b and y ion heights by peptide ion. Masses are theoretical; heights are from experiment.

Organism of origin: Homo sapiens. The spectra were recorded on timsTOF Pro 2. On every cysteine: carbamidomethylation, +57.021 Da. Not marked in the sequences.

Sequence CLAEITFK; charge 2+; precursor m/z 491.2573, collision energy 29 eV
274.122 ... 29% "b2" | 294.181 ... 37% "y2" | 345.159 ... 3% "b3" | 395.229 ... 70% "y3" | 474.202 ... 40% "b4" | 508.313 ... 32% "y4"
637.356 ... 21% "y5" | 688.333 ... 14% "b6" | 708.393 ... 100% "y6" | 821.477 ... 24% "y7"

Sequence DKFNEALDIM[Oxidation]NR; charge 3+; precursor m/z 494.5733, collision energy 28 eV
391.198 ... 34% "b3" | 436.197 ... 38% "y3" | 549.281 ... 43% "y4" | 634.283 ... 100% "b5" | 664.308 ... 41% "y5" | 683.843 ... 61% "y11²⁺"
705.320 ... 78% "b6" | 777.392 ... 24% "y6" | 933.431 ... 28% "b8"

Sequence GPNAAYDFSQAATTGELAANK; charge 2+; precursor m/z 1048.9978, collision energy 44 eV
332.193 ... 82% "y3" | 340.162 ... 59% "b4" | 403.230 ... 100% "y4" | 411.199 ... 41% "b5" | 516.314 ... 24% "y5" | 574.262 ... 85% "b6"
689.289 ... 58% "b7" | 702.378 ... 66% "y7" | 803.426 ... 36% "y8" | 836.357 ... 63% "b8" | 904.473 ... 28% "y9" | 923.389 ... 58% "b9"
975.511 ... 42% "y10" | 1046.548 ... 31% "y11" | 1051.448 ... 24% "b10" | 1122.485 ... 53% "b11" | 1174.606 ... 7% "y12" | 1261.638 ... 33% "y13"

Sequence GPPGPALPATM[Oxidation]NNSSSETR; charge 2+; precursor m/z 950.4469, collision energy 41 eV
309.156 ... 49% "b4" | 492.241 ... 100% "y4" | 590.330 ... 86% "b7" | 666.305 ... 100% "y6" | 1310.564 ... 59% "y12" | 1423.648 ... 34% "y13"

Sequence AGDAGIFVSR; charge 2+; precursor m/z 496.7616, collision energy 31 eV
244.093 ... 29% "b3" | 262.151 ... 17% "y2" | 361.219 ... 18% "y3" | 372.151 ... 28% "b5" | 485.235 ... 23% "b6" | 508.288 ... 29% "y4"
621.372 ... 24% "y5" | 678.393 ... 100% "y6" | 749.430 ... 10% "y7" | 864.457 ... 15% "y8" | 921.479 ... 12% "y9"

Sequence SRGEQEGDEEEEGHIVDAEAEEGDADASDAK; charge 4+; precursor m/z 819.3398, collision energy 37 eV
420.209 ... 11% "y4" | 491.246 ... 33% "y5" | 559.223 ... 31% "b10²⁺" | 606.273 ... 26% "y6" | 654.265 ... 48% "y13²⁺" | 677.310 ... 20% "y7"
744.327 ... 24% "b7" | 785.306 ... 25% "b14²⁺" | 792.337 ... 17% "y8" | 849.358 ... 42% "y9" | 891.382 ... 12% "b16²⁺" | 948.896 ... 35% "b17²⁺"
950.414 ... 39% "y19²⁺" | 978.401 ... 100% "y10" | 984.414 ... 23% "b18²⁺" | 988.397 ... 31% "b9" | 1048.936 ... 27% "b19²⁺" | 1084.454 ... 8% "b20²⁺"
1107.444 ... 28% "y11" | 1148.975 ... 39% "b21²⁺" | 1178.481 ... 32% "y12" | 1242.007 ... 32% "b23²⁺" | 1294.523 ... 30% "y25²⁺" | 1375.524 ... 18% "b12"

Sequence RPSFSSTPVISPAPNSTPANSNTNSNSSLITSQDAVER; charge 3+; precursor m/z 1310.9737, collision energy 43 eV
474.267 ... 75% "y4" | 575.294 ... 90% "b5" | 589.294 ... 81% "y5" | 763.373 ... 100% "b7" | 804.385 ... 80% "y7" | 959.495 ... 65% "b9"
1018.516 ... 43% "y9" | 1048.524 ... 30% "b21²⁺" | 1072.579 ... 46% "b10" | 1105.545 ... 54% "b22²⁺" | 1159.611 ... 35% "b11" | 1302.610 ... 84% "y25²⁺"
1313.628 ... 14% "b26²⁺"

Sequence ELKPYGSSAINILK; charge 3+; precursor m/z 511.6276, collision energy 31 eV
260.197 ... 81% "y2" | 373.281 ... 57% "y3" | 487.324 ... 91% "y4" | 600.408 ... 58% "y5" | 671.445 ... 100% "y6" | 688.366 ... 44% "b6"
702.417 ... 64% "y13²⁺" | 758.477 ... 47% "y7" | 775.398 ... 64% "b7" | 845.509 ... 49% "y8" | 862.430 ... 30% "b8" | 902.531 ... 69% "y9"
1065.594 ... 57% "y10"

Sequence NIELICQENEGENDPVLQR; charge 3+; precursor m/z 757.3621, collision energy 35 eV
228.134 ... 34% "b2" | 303.178 ... 43% "y2" | 306.695 ... 70% "y5²⁺" | 357.177 ... 67% "b3" | 416.262 ... 53% "y3" | 421.230 ... 45% "y7²⁺"
470.261 ... 66% "b4" | 514.262 ... 22% "y9²⁺" | 515.330 ... 80% "y4" | 578.783 ... 67% "y10²⁺" | 583.345 ... 89% "b5" | 612.383 ... 100% "y5"
727.410 ... 69% "y6" | 743.376 ... 53% "b6" | 841.453 ... 35% "y7" | 844.371 ... 24% "y14²⁺" | 871.434 ... 28% "b7" | 900.913 ... 41% "y15²⁺"
957.455 ... 29% "y16²⁺" | 970.495 ... 46% "y8" | 1000.477 ... 49% "b8" | 1021.976 ... 56% "y17²⁺" | 1027.517 ... 28% "y9" | 1114.520 ... 28% "b9"
1243.562 ... 22% "b10" | 1270.602 ... 21% "y11" | 1300.584 ... 36% "b11" | 1399.645 ... 26% "y12"